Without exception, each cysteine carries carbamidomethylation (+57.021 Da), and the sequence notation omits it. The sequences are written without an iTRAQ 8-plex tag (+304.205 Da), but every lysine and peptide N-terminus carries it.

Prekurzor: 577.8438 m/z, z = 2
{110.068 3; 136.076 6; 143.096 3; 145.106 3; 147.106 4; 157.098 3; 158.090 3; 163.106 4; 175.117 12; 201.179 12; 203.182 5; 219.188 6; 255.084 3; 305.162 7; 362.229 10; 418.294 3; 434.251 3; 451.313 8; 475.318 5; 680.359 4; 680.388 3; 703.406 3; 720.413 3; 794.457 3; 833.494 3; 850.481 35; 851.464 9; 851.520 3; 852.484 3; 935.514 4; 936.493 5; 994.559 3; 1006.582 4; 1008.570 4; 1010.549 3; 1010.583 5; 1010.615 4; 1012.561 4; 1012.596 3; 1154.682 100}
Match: GISASLFR (0.99)
Modifications: only the fixed ones
Molecular formula: C45[13C]7H87N14[15N]O14
Calculated monoisotopic mass: 1153.6762 Da
Precursor error: -2.7 ppm
Share of listed intensity explained: 15%
Bonds covered: 5 of 7
Observed mass: 1153.673 Da
Order not shown by the fragments: S3-S5
Peak annotations: 158.090 (y1-NH3+), 175.117 (y1+), 305.162 (y2-NH3+), 362.229 (b1+), 475.318 (b2+), 680.359 (y6+), 720.413 (b5+), 833.494 (b6+)

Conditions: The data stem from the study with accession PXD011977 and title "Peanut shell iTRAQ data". The sample under study is from Arachis hypogaea. Experimental condition: run type: fraction series; material: shell; extract: high-pH reversed-phase peptide fraction; itraq channels: mixed treatment conditions. Enzyme used for proteolysis: trypsin. Mass spectrometer used: TripleTOF 5600.